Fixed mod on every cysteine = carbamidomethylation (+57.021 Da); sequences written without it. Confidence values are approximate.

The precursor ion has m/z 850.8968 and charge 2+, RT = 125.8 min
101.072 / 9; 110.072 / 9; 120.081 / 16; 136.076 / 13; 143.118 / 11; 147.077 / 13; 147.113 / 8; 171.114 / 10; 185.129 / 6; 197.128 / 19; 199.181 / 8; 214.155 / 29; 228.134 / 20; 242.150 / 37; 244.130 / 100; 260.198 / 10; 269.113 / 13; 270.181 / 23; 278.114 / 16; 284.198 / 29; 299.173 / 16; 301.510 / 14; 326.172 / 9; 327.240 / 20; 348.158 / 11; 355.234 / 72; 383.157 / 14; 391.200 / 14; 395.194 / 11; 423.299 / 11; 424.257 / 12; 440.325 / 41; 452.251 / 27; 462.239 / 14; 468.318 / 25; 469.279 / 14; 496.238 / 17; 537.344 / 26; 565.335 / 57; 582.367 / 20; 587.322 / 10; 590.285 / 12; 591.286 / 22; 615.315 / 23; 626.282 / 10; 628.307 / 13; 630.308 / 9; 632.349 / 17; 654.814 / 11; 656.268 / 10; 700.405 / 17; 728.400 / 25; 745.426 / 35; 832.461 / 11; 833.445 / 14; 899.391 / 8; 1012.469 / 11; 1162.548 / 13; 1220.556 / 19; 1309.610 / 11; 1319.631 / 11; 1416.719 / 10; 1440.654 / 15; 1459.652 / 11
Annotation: 101.072 = a1 | 110.072 = H immonium | 147.077 = y1 | 214.155 = a2 | 242.150 = b2 | 244.130 = y2 | 326.172 = b3-NH3 | 496.238 = int(LHNM) | 654.814 = b11-H2O++ | 899.391 = y7 | 1012.469 = y8 | 1309.610 = b11-NH3 | 1440.654 = b12-NH3 | 1459.652 = y12
Leading candidate: QLTSMQLCLHNMPQ - 75%
Neutral mass: 1699.779 Da

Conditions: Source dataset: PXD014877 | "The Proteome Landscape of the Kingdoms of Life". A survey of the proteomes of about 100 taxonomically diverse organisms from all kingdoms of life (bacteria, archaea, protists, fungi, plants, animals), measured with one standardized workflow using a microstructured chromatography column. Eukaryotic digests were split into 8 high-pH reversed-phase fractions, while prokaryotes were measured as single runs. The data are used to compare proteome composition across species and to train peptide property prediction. Recorded for this sample: organism: Gallus gallus; fraction: high-pH fraction 7. Proteolytic enzyme: trypsin. The instrument was Q Exactive, and the fragmentation method was HCD.